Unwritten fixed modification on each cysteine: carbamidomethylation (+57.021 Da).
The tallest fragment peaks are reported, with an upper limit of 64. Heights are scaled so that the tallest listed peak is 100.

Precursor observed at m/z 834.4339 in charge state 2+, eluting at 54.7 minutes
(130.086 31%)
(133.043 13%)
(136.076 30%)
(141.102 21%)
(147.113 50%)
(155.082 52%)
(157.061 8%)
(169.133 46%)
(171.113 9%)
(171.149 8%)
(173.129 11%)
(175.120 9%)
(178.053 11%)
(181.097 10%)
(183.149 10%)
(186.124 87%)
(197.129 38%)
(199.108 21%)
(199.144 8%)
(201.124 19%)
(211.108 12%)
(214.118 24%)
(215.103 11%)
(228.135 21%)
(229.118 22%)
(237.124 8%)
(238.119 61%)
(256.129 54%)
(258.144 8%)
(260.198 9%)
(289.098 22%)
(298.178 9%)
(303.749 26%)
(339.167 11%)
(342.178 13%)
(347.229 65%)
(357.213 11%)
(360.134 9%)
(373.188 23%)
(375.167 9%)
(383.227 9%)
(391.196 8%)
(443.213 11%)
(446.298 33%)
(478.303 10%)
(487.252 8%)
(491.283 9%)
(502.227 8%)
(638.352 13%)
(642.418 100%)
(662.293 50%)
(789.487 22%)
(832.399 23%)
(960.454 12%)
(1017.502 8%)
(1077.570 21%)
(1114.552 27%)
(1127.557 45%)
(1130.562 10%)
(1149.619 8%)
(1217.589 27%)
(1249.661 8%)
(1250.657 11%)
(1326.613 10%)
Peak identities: y6 at 642.42, y3 at 347.23, b3-H2O at 238.12, b3 at 256.13, b2 at 155.08, y1 at 147.11, internal PV-CO at 169.13, internal PV at 197.13, y4 at 446.30, y1-NH3 at 130.09, Y immonium at 136.08, internal QFP at 373.19, internal CQ at 289.10, y7 at 789.49, y9 at 1077.57, internal PT at 199.11, a3 at 228.14, internal SL at 201.12, C(cam) immonium at 133.04, y11 13C at 1250.66, internal SL-CO at 173.13, internal PT-H2O at 181.10, y2 at 260.20, internal ACQ at 360.13, internal PT-CO at 171.11, internal PVVS at 383.23, b5-H2O at 502.23, y11 at 1249.66, internal VV-CO at 171.15, internal VV at 199.14
Assignment: GPTYTACQFPVVSLK
Confidence in the match: 90%
Modifications: only the fixed ones | Molecular formula: C76H118N18O22S | Theoretical neutral mass: 1666.8389 Da | Bond coverage: 10 of 14 | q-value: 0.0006

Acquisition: This sample is of Equus caballus origin. The sample: material: dental pulp of cheek tooth; extract: guanidine hydrochloride extract. The digesting enzyme was trypsin. Instrument | Q Exactive HF.